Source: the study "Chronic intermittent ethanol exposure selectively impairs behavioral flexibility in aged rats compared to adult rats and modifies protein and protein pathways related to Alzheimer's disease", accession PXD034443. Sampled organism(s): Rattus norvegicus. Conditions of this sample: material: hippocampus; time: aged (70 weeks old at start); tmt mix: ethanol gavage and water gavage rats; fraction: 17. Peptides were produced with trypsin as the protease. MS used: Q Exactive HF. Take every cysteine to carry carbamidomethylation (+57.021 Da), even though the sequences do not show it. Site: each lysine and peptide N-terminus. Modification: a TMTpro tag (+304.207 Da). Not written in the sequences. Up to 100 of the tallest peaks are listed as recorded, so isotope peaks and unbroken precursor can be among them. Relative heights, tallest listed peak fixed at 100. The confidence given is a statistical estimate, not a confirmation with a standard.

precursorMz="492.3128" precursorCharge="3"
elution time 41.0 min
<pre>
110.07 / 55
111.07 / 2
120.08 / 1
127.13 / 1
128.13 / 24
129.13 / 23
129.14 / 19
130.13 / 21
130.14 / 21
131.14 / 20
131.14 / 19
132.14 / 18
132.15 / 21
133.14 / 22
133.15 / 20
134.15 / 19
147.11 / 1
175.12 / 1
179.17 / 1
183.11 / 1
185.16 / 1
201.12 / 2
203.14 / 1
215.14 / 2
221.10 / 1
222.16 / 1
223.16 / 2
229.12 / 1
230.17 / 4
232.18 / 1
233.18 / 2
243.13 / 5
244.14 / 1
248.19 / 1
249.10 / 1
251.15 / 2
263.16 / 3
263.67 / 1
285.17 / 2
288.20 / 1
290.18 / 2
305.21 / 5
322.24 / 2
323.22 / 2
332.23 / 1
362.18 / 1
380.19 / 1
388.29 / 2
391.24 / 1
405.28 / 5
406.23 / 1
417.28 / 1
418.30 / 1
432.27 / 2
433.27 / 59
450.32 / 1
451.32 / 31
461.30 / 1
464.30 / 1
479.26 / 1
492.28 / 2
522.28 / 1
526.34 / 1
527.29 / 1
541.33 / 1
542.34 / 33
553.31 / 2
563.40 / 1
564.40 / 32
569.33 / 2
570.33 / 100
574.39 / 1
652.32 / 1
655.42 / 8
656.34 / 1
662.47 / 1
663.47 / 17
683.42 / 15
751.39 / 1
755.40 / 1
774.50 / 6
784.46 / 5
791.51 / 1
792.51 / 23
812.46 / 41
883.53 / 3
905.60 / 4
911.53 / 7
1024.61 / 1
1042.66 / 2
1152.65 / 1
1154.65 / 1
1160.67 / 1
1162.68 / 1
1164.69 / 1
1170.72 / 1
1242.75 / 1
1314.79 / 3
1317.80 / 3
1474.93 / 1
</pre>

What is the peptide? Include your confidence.
QHIEVLK
Estimated confidence: high
Other candidates: none in contention

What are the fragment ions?
570.33,b2
433.27,b1
110.07,imm(H)
812.46,b4
542.34,a2
564.40,y2
451.32,y1
128.13,reporter ion
792.51,y4
129.13,reporter ion
133.14,reporter ion
132.15,reporter ion
130.13,reporter ion
130.14,reporter ion
131.14,reporter ion
133.15,reporter ion
134.15,reporter ion
131.14,reporter ion
129.14,reporter ion
132.14,reporter ion
663.47,y3
683.42,b3
655.42,a3
911.53,b5
774.50,y4-H2O
305.21,cleaved tag
405.28,a1
784.46,a4
243.13,internal IE
905.60,y5
883.53,a5
215.14,internal IE-CO
201.12,internal EV-CO
1042.66,y6
223.16,internal HI-CO
553.31,b2-NH3
111.07,imm(H) isotope
251.15,internal HI
380.19,internal HIE
362.18,internal HIE-H2O
1024.61,b6
229.12,internal EV
1474.93,precursor
479.26,internal HIEV
244.14,internal IE isotope
127.13,reporter ion

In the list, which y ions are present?
y1, y2, y3, y4, y5 and y6.

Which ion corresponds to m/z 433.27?
That's b1 at m/z 433.27, in other words the first residue (Q), charge 1+.